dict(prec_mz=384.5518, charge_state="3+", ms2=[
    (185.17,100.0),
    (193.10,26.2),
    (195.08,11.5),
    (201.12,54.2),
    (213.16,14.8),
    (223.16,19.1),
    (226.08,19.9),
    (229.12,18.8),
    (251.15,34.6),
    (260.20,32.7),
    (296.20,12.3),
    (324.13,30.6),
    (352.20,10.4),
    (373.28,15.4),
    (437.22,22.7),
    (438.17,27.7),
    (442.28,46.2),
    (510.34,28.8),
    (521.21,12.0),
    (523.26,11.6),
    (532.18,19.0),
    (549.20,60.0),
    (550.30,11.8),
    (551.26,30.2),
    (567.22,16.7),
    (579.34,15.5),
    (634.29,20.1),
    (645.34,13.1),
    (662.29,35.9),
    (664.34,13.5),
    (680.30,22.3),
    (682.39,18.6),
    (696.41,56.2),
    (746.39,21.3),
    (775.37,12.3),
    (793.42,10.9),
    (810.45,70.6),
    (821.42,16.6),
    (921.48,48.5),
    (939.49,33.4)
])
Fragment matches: 185.17: a_2+, 213.16: b_2+, 260.20: y_2+, 324.13: int. GEH, 373.28: y_3+, 437.22: int. GEHI, 438.17: int. NGEH, 510.34: y_4+, 696.41: y_6+, 793.42: y_7-NH3+, 810.45: y_7+, 921.48: y_8-H2O+, 939.49: y_8+
Suggested sequence: LVENGEHIIK
Chance of being right: 0.99
Elemental formula: C51H86N14O16 | Theoretical neutral mass: 1150.6346 Da | Mass error: -0.9 ppm | Matched intensity: 45% | Bond coverage: 6 of 9 | From protein: Acetyl-CoA carboxylase (ACC1, Q00955) | Precursor neutral mass: 1150.634 Da | Cleavage: one end was not made by the enzyme

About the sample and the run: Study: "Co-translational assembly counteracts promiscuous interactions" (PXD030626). The sample comes from Saccharomyces cerevisiae. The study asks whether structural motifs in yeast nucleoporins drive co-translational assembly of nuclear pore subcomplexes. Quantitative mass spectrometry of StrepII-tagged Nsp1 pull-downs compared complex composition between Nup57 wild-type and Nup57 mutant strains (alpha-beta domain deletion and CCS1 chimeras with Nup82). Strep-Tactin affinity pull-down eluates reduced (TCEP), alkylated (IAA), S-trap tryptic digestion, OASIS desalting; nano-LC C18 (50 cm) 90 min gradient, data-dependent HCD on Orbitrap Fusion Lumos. Proteins were subjected to digestion with trypsin. MS/MS acquired on Orbitrap Fusion Lumos. The peak lists were processed by MaxQuant, which moves fragments of known charge to their 1+ m/z.